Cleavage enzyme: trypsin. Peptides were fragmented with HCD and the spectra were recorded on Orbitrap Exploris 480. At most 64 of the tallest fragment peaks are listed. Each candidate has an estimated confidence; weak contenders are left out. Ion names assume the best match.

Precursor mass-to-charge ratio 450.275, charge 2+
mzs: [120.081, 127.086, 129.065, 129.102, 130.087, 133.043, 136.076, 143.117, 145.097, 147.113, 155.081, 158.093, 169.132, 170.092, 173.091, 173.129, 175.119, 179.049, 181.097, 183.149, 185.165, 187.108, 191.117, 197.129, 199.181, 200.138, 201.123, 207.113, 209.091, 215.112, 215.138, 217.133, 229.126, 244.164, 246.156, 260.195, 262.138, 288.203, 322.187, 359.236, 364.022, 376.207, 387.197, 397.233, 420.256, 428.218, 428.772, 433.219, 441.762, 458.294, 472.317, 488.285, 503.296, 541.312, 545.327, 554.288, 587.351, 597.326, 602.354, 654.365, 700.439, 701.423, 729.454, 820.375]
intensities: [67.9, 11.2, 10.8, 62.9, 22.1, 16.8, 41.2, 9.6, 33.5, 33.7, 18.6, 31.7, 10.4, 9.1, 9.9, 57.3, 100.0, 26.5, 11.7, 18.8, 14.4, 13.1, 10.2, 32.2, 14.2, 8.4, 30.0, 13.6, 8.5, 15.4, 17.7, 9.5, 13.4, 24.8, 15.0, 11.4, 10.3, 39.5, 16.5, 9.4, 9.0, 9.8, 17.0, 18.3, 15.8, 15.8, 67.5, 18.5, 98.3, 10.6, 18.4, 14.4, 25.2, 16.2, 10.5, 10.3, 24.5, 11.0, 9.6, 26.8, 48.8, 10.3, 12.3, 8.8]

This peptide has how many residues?
A total of 7 residues.

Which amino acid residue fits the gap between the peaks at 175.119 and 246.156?
A gap of 71.037 fits alanine (A), residue mass 71.037.

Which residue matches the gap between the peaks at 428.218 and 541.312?
It works out to 113.094, which fits leucine or isoleucine (L/I) (residue mass 113.084).

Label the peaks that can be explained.
175.119 → y1 +R
246.156 → y2 +A
359.236 → y3 +I
472.317 → y4 +I
587.351 → y5 +D
700.439 → y6 +I
428.218 → b3 +[Carbamyl]-RID
541.312 → b4 +I
158.093 → y1-NH3
229.126 → y2-NH3
441.762 → p-NH3++

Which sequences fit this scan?
[Carbamyl]-RIDIIAR
Conf.: highly likely

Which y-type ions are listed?
y1, y2, y3, y4, y5 and y6.